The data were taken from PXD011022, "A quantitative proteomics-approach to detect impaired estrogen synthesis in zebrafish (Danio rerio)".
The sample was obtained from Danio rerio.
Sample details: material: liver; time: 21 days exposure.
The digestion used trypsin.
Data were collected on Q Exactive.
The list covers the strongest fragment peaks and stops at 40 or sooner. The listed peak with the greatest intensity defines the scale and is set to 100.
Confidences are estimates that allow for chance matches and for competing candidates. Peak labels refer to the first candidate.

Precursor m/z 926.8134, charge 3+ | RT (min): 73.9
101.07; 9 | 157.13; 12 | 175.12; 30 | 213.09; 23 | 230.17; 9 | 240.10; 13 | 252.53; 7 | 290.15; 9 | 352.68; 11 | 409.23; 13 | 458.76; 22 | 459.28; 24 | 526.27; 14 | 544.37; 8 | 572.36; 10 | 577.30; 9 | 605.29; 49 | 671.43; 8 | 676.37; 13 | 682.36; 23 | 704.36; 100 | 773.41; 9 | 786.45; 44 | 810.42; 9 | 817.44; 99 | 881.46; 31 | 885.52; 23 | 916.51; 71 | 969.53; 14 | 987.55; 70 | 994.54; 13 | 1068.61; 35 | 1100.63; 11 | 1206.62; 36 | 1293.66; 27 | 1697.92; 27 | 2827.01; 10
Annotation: 101.07 is Q immonium | 175.12 is y(1) | 213.09 is internal-PD | 230.17 is cleaved tag | 290.15 is y(2) | 526.27 is y(4) | 577.30 is a(3) | 605.29 is b(3) | 676.37 is a(4) | 682.36 is y(6) | 704.36 is b(4) | 810.42 is y(7) | 817.44 is b(5) | 881.46 is y(8) | 916.51 is b(6) | 969.53 is b(7)-H2O | 987.55 is b(7) | 994.54 is y(9) | 1100.63 is b(8) | 1206.62 is y(11) | 1293.66 is y(12)
Call: (tmt)-TC(cam)NVLVALEQQSPDIAQGVHVDR [very strong, 99%]
Calculated mass: 2777.4333 Da; Bond coverage: 15 of 22; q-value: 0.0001; Protein's organism: Danio rerio
Further peaks fit a co-eluting peptide: (tmt)-TGAIVDVPVGEELLGR (2+, m/z 927.53): 459.28 is b(3) | 572.36 is b(4) | 671.43 is b(5) | 773.41 is y(7) | 786.45 is b(6) | 885.52 is b(7) | 1068.61 is y(10)